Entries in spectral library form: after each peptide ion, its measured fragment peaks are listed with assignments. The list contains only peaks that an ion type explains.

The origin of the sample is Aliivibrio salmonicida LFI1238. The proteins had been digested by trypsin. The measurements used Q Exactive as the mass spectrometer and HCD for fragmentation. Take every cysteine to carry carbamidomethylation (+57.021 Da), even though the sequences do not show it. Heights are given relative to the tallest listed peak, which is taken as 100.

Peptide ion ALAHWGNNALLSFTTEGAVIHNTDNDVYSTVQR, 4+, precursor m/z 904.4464
249.123:8 [int(FT)]
251.150:11 [int(IH)]
252.109:10 [int(HN)]
286.151:9 [y2-NH3]
303.177:11 [y2]
365.229:8 [a4]
393.224:17 [b4]
402.246:12 [y3]
424.197:11 [b8-NH3++]
432.709:32 [b8++]
459.714:18 [b9-NH3++]
468.227:53 [b9++]
503.294:16 [y4]
524.770:18 [b10++]
579.303:17 [b5]
590.325:52 [y5]
615.823:8 [b12-H2O++]
616.324:8 [b12-H2O++ M+1]
750.368:13 [b7]
753.388:87 [y6]
774.854:26 [y13++]
775.355:29 [y13++ M+1]
831.396:10 [y14++]
852.456:40 [y7]
864.409:36 [b8]
907.452:10 [y16-H2O++]
918.418:10 [b9-NH3]
935.447:100 [b9]
944.960:21 [y17++]
967.482:12 [y8]
1009.481:12 [y18++]
1020.540:8 [a10]
1031.501:8 [b10-NH3]
1048.532:70 [b10]
1060.005:20 [y19++]
1081.527:31 [y9]
1102.023:8 [y20-NH3++]
1110.532:26 [y20++]
1161.617:28 [b11]
1184.063:12 [y21++]
1196.551:12 [y10]
1218.571:8 [y22-H2O++]
1227.580:24 [y22++]
1230.634:18 [b12-H2O]
1248.650:11 [b12]
1284.121:10 [y23++]
1297.600:28 [y11]
1394.620:9 [y12-NH3]
1411.644:51 [y12]
1531.680:9 [y13-NH3]
1548.702:55 [y13]
1661.787:23 [y14]
How sure: 0.99

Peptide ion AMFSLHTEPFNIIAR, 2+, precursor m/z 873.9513
175.090:25 [a2]
175.119:27 [y1]
203.085:38 [b2]
223.155:5 [int(LH-CO)]
235.107:14 [int(FS)]
239.113:16 [int(HT)]
246.156:10 [y2]
251.150:14 [int(LH)]
338.182:5 [int(SLH)]
350.153:16 [b3]
359.171:11 [int(PFN)]
359.240:10 [y3]
368.156:7 [int(HTE)]
419.174:23 [b4-H2O]
437.185:16 [b4]
472.255:7 [int(PFNI)]
472.324:6 [y4]
522.274:6 [y9-NH3++]
532.258:7 [b5-H2O]
550.265:6 [b5]
590.316:31 [y10-H2O++]
599.322:22 [y10++]
646.859:5 [y11-H2O++]
659.333:12 [a6]
687.328:14 [b6]
763.908:5 [y13-H2O++]
770.364:6 [b7-H2O]
772.913:5 [y13++]
788.374:8 [b7]
830.487:100 [y7]
864.946:13 [parent-H2O++]
865.448:16 [parent-H2O++ M+1]
899.403:7 [b8-H2O]
917.416:8 [b8]
941.521:5 [y8-H2O]
959.530:44 [y8]
1042.568:5 [y9-H2O]
1060.578:93 [y9]
1179.627:10 [y10-H2O]
1197.637:63 [y10]
1310.721:9 [y11]
1397.752:8 [y12]
How sure: 0.99

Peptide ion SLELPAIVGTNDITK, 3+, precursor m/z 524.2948
129.102:19 [y1-H2O]
130.086:8 [y1-NH3]
141.102:13 [int(PA-CO)]
147.113:15 [y1]
157.097:4 [int(VG)]
159.076:5 [int(GT)]
169.097:44 [int(PA)]
173.128:100 [a2]
183.113:4 [b2-H2O]
185.165:8 [int(IV-CO)]
187.144:4 [int(IT-CO)]
197.128:5 [int(IT-H2O)]
201.123:49 [b2]
211.144:4 [int(LP)]
213.159:4 [int(IV)]
215.139:16 [int(IT)]
229.118:6 [int(DI)]
230.077:8 [int(ND)]
230.150:5 [y2-H2O]
243.134:11 [int(LE)]
248.160:19 [y2]
282.181:31 [int(LPA)]
312.155:5 [b3-H2O]
330.166:43 [b3]
331.125:8 [int(TND)]
361.244:11 [y3]
365.689:5 [y7-H2O++]
388.145:17 [int(GTND)]
411.223:6 [int(ELPA)]
425.238:4 [b4-H2O]
443.249:20 [b4]
476.271:7 [y4]
540.302:5 [b5]
583.344:4 [a6]
590.315:9 [y5]
593.330:8 [b6-H2O]
611.339:26 [b6]
691.361:13 [y6]
724.423:9 [b7]
730.371:16 [y7-H2O]
748.382:67 [y7]
829.441:9 [y8-H2O]
847.451:25 [y8]
How sure: 0.99

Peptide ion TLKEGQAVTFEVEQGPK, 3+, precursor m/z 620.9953
129.102:57 [y1-H2O]
130.086:5 [y1-NH3]
147.113:8 [y1]
183.113:10 [int(VT-H2O)]
186.086:8 [int(GQ)]
187.144:87 [a2]
201.123:14 [int(VT)]
215.139:24 [b2]
221.128:69 [int(TF-CO)]
226.155:11 [y2-H2O]
229.118:7 [int(EV)]
244.165:25 [y2]
249.123:39 [int(TF)]
257.124:7 [int(GQA)]
277.118:24 [int(FE)]
297.119:13 [int(EGQ-H2O)]
301.187:68 [y3]
315.130:9 [int(EGQ)]
329.182:13 [b6++]
356.188:8 [b7-NH3++]
364.700:12 [b7++]
378.166:14 [int(TFE)]
386.167:12 [int(EGQA)]
411.235:15 [y4-H2O]
412.218:28 [y4-NH3]
429.245:35 [y4]
443.224:7 [int(KEGQ)]
455.753:8 [b9-H2O++]
464.758:9 [b9++]
472.276:7 [b4]
540.278:13 [y5-H2O]
558.288:49 [y5]
640.330:6 [b6-NH3]
657.356:100 [b6]
710.382:12 [b7-H2O]
728.393:56 [b7]
768.388:19 [y7-H2O]
786.398:86 [y7]
827.462:13 [b8]
910.498:10 [b9-H2O]
928.509:8 [b9]
933.467:70 [y8]
1016.503:5 [y9-H2O]
1017.500:6 [y9-H2O M+1]
1034.514:91 [y9]
1133.582:5 [y10]
How sure: 0.99